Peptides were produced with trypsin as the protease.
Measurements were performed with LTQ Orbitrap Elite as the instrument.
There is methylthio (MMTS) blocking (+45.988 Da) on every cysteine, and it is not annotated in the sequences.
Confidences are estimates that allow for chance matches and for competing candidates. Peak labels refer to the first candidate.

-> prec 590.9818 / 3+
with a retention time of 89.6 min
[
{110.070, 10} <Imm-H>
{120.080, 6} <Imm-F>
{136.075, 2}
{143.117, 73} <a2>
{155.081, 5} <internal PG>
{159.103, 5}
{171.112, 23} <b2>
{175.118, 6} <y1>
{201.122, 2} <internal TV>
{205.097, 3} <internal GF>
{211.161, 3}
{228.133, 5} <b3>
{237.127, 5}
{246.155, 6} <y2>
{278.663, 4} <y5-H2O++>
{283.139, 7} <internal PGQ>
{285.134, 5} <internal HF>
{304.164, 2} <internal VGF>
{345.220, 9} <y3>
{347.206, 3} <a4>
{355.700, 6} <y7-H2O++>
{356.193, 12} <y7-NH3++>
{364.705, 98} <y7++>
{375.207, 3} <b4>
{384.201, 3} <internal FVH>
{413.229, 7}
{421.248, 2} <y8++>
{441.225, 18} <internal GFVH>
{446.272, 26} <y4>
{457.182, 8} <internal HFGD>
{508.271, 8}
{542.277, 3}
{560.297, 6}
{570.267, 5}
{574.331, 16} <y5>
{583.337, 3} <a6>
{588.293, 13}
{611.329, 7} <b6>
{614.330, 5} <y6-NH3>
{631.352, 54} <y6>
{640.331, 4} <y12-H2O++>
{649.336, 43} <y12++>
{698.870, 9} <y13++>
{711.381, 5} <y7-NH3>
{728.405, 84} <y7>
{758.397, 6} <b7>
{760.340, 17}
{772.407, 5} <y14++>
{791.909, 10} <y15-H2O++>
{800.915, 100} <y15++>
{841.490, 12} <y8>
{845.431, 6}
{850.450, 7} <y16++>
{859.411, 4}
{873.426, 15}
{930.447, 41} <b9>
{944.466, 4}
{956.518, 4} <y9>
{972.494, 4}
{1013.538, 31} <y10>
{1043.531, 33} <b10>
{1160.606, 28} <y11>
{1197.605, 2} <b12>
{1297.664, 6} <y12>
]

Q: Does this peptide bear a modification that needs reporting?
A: No, nothing to report.

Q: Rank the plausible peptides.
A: AVGFVHFGDLPGQTVAR (near certain)

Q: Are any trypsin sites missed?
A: Zero missed sites.